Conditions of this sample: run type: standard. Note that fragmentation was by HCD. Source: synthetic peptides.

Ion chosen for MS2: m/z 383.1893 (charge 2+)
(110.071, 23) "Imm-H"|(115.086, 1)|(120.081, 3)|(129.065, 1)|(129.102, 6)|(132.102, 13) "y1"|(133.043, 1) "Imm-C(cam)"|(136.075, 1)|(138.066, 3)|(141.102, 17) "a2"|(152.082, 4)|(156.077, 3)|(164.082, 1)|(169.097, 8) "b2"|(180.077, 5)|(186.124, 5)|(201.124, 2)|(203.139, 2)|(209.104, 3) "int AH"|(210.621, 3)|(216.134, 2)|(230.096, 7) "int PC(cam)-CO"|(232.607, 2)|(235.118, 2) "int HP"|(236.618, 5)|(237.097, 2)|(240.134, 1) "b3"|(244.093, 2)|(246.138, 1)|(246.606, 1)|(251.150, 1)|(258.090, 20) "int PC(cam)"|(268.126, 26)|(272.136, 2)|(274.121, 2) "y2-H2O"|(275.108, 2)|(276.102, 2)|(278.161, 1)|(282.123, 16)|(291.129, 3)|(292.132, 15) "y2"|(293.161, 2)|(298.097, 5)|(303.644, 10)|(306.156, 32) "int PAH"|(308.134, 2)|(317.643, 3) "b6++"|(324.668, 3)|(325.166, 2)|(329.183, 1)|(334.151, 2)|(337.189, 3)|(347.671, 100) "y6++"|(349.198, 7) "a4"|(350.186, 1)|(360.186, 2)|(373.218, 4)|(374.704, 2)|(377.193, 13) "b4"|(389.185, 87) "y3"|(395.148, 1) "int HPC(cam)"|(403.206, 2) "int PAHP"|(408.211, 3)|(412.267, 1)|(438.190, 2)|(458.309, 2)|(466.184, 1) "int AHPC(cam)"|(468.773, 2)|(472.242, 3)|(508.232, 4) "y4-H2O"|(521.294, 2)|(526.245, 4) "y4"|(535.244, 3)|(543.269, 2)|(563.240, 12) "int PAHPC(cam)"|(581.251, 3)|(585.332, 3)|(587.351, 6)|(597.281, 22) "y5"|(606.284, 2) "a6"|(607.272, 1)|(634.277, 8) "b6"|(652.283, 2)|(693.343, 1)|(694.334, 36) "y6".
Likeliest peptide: APAHPC(cam)L, 99%
Modified residues: carbamidomethylation on C6
Formula: C33H52N10O9S
Error: +0.1 ppm
Bond coverage: 6 of 6
Precursor neutral mass: 764.364 Da
Order taken from the database: none